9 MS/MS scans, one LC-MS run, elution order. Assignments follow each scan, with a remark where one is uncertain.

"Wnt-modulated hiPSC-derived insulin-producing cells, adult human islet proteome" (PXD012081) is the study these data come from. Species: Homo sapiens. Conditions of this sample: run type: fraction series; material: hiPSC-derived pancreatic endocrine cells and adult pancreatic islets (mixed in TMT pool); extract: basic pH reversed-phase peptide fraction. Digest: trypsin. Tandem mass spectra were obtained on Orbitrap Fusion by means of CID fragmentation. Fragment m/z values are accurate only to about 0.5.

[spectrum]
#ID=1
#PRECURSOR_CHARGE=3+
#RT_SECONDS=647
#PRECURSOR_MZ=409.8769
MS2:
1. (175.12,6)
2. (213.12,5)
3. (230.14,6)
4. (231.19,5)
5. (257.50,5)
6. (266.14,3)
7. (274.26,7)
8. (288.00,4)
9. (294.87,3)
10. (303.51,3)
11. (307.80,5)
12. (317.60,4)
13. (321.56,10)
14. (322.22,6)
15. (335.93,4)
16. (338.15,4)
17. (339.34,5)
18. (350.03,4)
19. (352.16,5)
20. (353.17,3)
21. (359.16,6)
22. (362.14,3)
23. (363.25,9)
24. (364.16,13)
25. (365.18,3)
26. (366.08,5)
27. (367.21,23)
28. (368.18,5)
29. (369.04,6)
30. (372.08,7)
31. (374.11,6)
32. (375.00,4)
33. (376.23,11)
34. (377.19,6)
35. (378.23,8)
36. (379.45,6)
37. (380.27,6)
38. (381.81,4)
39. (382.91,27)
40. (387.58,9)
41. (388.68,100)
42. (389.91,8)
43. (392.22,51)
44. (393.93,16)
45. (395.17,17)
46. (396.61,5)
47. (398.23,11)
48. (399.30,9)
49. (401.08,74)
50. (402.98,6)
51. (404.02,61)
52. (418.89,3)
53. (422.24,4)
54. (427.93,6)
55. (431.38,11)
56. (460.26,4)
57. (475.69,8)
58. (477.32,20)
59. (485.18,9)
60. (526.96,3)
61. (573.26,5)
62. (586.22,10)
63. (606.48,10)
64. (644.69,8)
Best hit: (tmt)-HM(ox)QTFYR
How sure: 55%
Ion assignments:
m/z 175.12: y1
m/z 321.56: b3++
m/z 338.15: y2
m/z 363.25: b4-H2O++
m/z 367.21: b1
m/z 368.18: b1 iso1
m/z 404.02: precursor-H2O+++
m/z 431.38: y6++
m/z 485.18: y3
m/z 586.22: y4

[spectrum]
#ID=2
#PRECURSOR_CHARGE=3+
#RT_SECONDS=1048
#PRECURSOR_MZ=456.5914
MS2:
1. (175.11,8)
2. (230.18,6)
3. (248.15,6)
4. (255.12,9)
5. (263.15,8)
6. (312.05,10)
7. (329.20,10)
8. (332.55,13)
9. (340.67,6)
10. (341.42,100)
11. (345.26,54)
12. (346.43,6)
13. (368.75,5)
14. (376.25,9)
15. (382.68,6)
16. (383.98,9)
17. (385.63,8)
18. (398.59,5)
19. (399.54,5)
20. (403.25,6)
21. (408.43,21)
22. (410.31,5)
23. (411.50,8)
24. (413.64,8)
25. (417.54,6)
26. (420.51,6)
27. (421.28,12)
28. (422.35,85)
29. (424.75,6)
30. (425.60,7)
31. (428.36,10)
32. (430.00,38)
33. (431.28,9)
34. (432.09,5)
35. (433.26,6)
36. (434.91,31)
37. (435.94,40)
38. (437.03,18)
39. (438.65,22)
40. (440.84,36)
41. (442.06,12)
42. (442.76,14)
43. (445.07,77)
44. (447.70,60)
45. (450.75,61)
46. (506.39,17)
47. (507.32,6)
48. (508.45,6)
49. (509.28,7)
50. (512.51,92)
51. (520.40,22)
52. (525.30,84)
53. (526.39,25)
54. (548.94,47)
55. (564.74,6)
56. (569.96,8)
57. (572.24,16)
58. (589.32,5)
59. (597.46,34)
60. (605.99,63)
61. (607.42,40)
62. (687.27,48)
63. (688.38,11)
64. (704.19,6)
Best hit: (tmt)-DLNDRPVGPR
How sure: 95%
Ion assignments:
m/z 175.11: y1
m/z 255.12: y2-NH3
m/z 263.15: y5++
m/z 312.05: y3-NH3
m/z 329.20: y3
m/z 341.42: y6++
m/z 345.26: b1
m/z 422.35: b5++
m/z 428.36: y4
m/z 450.75: precursor-H2O+++
m/z 512.51: y9++
m/z 520.40: b7++
m/z 525.30: y5
m/z 526.39: y5 iso1
m/z 548.94: b8++
m/z 572.24: b3
m/z 597.46: b9++
m/z 687.27: b4
m/z 688.38: b4 iso1

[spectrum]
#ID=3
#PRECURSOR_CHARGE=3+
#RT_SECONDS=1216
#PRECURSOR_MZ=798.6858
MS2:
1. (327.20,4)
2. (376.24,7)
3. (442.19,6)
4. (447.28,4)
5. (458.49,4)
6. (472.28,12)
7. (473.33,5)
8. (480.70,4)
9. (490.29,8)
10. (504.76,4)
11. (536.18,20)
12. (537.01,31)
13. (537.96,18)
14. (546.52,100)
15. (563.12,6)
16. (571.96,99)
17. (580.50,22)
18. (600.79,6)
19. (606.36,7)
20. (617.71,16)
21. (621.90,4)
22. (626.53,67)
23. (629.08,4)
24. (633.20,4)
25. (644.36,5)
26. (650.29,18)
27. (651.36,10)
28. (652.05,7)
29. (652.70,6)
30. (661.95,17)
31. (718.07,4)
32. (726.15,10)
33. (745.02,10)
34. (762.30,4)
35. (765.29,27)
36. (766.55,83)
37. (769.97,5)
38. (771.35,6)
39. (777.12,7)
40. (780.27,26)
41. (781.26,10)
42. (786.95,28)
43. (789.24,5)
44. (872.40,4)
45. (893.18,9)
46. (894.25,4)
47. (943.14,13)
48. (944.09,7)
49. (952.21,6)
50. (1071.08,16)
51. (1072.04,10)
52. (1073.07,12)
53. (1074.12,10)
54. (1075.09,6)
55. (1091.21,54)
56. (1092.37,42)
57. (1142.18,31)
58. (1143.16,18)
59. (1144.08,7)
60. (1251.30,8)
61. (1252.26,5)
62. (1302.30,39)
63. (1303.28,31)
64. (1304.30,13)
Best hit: none found

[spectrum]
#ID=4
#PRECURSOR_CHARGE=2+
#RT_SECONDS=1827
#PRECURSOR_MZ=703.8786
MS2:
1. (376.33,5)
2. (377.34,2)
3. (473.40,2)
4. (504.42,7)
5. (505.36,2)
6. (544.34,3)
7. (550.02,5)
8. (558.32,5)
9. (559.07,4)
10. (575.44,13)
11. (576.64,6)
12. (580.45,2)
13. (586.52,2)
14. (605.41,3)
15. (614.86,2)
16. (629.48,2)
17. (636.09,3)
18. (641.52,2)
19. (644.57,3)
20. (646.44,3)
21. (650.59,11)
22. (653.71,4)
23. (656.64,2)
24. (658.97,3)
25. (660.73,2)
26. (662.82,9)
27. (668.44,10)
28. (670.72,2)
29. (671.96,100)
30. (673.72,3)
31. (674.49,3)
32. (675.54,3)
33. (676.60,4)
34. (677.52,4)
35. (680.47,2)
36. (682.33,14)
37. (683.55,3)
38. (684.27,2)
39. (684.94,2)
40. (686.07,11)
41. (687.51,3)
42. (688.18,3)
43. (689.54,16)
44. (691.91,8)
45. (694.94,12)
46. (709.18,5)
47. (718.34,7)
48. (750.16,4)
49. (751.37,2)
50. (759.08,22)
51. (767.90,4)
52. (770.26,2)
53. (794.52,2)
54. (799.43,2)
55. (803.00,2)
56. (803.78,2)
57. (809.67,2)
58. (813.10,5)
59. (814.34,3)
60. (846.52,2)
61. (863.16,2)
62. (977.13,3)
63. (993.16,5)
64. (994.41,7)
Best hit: no confident match

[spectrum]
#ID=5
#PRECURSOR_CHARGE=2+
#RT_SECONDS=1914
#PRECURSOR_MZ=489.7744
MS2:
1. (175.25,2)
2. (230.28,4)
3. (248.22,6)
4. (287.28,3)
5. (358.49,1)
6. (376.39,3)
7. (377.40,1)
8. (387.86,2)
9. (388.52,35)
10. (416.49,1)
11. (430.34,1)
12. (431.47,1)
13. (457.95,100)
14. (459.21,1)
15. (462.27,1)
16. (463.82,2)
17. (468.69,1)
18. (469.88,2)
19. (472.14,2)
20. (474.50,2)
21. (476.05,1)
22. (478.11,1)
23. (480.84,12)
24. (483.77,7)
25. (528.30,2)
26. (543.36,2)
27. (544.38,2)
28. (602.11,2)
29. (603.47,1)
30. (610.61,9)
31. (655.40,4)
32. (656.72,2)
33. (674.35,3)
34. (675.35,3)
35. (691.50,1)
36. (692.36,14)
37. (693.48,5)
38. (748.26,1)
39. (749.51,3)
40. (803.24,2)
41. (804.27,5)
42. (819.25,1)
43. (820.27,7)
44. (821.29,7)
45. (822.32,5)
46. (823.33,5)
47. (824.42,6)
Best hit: no confident match

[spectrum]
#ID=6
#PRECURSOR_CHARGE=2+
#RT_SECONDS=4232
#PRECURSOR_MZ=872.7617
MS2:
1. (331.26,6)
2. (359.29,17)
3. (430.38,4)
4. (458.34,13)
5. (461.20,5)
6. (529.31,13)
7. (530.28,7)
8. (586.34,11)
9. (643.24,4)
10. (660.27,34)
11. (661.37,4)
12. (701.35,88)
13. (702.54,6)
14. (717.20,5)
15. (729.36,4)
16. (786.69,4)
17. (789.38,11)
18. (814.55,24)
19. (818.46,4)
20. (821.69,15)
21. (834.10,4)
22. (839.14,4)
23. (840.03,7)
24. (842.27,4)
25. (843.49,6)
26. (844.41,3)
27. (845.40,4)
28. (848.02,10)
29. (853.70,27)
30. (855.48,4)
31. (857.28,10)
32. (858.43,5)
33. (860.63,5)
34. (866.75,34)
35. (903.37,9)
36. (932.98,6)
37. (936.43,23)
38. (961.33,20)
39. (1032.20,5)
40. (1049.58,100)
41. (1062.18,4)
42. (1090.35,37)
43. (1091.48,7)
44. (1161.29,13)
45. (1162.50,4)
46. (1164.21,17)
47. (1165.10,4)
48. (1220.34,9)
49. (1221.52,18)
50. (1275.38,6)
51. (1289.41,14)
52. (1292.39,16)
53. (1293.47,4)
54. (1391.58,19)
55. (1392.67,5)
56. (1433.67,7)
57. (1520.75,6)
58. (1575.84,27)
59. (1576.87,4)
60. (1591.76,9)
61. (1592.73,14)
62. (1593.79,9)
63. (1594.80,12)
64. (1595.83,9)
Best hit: unassigned

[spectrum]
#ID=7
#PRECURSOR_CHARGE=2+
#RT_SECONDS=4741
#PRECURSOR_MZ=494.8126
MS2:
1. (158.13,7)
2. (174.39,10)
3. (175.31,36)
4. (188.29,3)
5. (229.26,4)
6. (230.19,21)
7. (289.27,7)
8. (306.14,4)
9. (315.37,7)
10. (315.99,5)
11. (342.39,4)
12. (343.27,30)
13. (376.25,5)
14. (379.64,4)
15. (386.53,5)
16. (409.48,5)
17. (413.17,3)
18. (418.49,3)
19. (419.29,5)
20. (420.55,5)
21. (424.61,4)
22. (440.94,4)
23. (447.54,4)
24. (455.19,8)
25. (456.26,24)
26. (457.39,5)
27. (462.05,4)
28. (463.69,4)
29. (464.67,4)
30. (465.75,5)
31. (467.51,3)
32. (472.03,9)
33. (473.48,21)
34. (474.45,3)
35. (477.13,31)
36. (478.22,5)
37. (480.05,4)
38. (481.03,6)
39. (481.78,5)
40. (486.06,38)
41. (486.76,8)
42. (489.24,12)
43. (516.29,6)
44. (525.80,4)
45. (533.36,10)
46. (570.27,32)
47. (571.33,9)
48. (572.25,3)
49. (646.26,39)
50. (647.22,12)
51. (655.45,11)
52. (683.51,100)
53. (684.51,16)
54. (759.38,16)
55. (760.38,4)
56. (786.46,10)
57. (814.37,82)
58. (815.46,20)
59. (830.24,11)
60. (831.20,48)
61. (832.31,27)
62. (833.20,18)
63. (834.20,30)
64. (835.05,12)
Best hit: none found

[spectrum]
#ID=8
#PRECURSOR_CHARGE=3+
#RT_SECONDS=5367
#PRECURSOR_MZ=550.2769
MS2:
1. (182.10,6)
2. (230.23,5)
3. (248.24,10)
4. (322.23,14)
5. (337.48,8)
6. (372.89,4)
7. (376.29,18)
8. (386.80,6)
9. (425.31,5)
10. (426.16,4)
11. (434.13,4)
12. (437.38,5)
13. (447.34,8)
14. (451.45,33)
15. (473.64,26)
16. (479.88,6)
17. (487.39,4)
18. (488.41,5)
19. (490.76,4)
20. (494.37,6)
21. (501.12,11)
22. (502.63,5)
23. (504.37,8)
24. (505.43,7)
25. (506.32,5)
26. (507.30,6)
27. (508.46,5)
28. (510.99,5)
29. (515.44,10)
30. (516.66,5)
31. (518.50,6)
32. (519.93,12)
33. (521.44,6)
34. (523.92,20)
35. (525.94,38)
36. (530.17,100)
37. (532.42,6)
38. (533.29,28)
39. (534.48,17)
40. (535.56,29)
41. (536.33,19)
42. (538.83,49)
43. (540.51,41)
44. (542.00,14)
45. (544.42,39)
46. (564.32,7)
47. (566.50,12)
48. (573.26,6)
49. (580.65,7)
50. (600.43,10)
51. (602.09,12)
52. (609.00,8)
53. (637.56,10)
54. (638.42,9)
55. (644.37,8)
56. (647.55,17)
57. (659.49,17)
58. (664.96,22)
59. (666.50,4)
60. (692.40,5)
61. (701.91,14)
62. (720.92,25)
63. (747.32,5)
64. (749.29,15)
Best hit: not identified

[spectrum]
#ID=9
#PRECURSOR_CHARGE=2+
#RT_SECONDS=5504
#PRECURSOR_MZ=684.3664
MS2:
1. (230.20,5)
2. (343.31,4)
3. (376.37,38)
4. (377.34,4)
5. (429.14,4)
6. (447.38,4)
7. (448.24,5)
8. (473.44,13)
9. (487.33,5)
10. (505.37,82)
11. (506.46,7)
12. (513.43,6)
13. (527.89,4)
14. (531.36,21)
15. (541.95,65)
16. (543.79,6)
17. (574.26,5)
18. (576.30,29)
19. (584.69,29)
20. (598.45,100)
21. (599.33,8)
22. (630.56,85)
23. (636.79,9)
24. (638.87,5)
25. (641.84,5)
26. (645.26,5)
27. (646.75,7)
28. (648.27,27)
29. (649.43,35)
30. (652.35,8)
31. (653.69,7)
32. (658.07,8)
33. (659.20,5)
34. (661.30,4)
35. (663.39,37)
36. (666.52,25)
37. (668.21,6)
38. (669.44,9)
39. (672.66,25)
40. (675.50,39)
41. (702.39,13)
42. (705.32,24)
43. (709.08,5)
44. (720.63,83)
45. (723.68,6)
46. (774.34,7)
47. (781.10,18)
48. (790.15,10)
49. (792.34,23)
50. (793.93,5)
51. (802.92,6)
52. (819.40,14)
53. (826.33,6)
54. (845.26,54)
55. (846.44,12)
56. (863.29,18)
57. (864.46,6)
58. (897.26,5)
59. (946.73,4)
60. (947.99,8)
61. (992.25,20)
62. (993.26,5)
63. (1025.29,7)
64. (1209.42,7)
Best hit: no confident match